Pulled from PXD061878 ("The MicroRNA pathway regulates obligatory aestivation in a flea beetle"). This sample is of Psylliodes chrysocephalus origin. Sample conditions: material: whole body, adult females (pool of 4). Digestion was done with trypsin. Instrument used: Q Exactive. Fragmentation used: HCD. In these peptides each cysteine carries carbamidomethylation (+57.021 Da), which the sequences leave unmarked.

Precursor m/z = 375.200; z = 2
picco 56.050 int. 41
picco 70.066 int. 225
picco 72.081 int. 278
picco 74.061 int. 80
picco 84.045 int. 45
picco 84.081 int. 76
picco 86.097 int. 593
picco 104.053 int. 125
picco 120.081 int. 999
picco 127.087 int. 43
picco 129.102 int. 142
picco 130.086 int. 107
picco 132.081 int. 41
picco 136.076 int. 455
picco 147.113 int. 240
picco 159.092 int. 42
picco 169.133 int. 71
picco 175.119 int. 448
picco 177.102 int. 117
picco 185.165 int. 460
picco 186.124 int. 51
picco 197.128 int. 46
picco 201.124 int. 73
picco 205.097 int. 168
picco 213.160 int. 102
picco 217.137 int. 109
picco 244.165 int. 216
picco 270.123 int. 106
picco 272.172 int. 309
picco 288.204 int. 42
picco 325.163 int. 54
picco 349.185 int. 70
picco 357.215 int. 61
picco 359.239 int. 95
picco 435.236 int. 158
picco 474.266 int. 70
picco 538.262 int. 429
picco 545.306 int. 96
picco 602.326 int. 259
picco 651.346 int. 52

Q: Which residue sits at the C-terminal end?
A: R (arginine).

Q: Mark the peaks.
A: Imm-L/I = 86.097, Imm-F = 120.081, y1 = 175.119, a2 = 177.102, b2 = 205.097, y2 = 288.204, y3 = 359.239, y4 = 474.266, y5 = 545.306, y6 = 602.326

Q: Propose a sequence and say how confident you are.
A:
- FGADALR (very strong, 99%)

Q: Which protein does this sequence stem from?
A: Isoleucine--tRNA ligase, cytoplasmic (PSYICH_LOCUS5470, A0A9P0CJN0), residues 625 to 631.